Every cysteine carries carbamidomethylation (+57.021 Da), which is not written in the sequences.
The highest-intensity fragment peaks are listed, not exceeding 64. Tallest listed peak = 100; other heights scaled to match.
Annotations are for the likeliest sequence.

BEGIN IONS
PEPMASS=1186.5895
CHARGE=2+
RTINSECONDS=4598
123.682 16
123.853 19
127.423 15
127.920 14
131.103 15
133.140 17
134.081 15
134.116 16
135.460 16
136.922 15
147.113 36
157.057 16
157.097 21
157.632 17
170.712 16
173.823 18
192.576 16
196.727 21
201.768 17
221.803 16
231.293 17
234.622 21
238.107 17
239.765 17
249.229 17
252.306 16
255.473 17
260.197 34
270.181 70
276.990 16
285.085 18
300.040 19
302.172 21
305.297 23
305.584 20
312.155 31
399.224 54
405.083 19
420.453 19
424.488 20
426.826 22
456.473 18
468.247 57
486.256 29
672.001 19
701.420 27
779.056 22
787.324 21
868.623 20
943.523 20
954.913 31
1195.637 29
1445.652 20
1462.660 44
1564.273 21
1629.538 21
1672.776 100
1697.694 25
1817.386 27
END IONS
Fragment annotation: {"1672.776": "y14", "270.181": "b2", "468.247": "b4-H2O", "399.224": "b3", "1462.660": "y12", "147.113": "y1", "260.197": "y2", "486.256": "b4", "701.420": "y6", "302.172": "internal SLT", "157.097": "b1", "943.523": "y8"}
Call: [Carbamyl]-LLESLTPLCEDDNQAQEIIK
Match probability: 99%
Modifications: carbamylation on the N-terminus
Bonds covered: 10 of 19
Neutral mass: 2371.164 Da

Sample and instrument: The sample was prepared from Homo sapiens. Sample details: clinical group: histologically normal; time: adult; material: monocytes; extract: basic reversed-phase peptide fractionation; method: basic reversed-phase fractionation, LTQ Orbitrap Elite; fraction: 15. Cleavage enzyme: trypsin. Fragmentation by HCD.